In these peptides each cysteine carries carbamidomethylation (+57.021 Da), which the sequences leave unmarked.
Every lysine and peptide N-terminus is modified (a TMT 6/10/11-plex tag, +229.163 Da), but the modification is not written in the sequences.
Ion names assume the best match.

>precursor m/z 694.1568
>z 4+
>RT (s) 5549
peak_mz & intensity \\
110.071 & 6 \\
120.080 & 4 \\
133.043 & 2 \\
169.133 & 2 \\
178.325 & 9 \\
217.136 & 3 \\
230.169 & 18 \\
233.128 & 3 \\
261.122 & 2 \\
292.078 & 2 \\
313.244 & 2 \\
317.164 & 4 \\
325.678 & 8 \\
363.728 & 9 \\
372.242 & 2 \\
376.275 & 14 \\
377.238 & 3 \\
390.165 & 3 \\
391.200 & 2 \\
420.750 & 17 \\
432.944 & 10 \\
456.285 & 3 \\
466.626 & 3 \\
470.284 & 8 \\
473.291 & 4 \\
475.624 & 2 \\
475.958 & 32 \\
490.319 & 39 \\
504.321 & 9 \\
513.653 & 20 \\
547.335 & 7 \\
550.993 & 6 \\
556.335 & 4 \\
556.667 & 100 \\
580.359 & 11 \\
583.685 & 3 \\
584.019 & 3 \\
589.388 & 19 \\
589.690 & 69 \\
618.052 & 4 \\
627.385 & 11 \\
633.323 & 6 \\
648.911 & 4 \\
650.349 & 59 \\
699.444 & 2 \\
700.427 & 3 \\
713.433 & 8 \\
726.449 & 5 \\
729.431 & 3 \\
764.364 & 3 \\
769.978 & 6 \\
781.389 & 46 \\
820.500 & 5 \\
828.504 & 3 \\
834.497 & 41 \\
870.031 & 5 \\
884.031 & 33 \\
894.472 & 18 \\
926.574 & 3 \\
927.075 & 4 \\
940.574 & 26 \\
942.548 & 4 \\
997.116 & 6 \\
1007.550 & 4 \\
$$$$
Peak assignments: 556.67 -> b10(3+) | 589.69 -> b11(3+) | 650.35 -> y3 | 781.39 -> y4 | 834.50 -> b10(2+) | 490.32 -> b2 | 884.03 -> b11(2+) | 475.96 -> b8(3+) | 940.57 -> b12(2+) | 513.65 -> b9(3+) | 589.39 -> b3 | 894.47 -> y5 | 230.17 -> whole tag | 420.75 -> b5(2+) | 376.28 -> y1 | 627.39 -> b12(3+) | 432.94 -> b7(3+) | 363.73 -> b4(2+) | 470.28 -> b6(2+) | 325.68 -> y3(2+) | 713.43 -> b8(2+) | 769.98 -> b9(2+) | 110.07 -> H immonium | 997.12 -> b13(2+) | 633.32 -> y3-17 | 726.45 -> b4 | 1007.55 -> y6 | 648.91 -> b7(2+) | 120.08 -> F immonium | 317.16 -> y3-17(2+) | 473.29 -> y2-17 | 377.24 -> b1 | 729.43 -> int KELE | 764.36 -> y4-17 | 292.08 -> int MC | 133.04 -> C(cam) immonium | 391.20 -> y4(2+)
Top hit: FLVHNVKELEVLLMCNK
Estimated confidence: very high
PTMs: only the fixed ones
Elemental formula: C118[13C]12H216N27[15N]3O31S2
Calculated mass: 2772.6003 Da
Error: -0.8 ppm
Cleavages seen: 15 of 16
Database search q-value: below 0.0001
From protein: Large ribosomal subunit protein eL32 (RPL32, P62910)
Protein's organism: Homo sapiens
Order not fixed by the main ion series: C15-N16

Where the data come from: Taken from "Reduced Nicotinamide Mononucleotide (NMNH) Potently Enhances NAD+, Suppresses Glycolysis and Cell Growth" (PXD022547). The material is from Homo sapiens. Experimental condition: material: cultured cells. Digestion enzyme: trypsin. MS instrument: Orbitrap Fusion Lumos | fragmentation: HCD.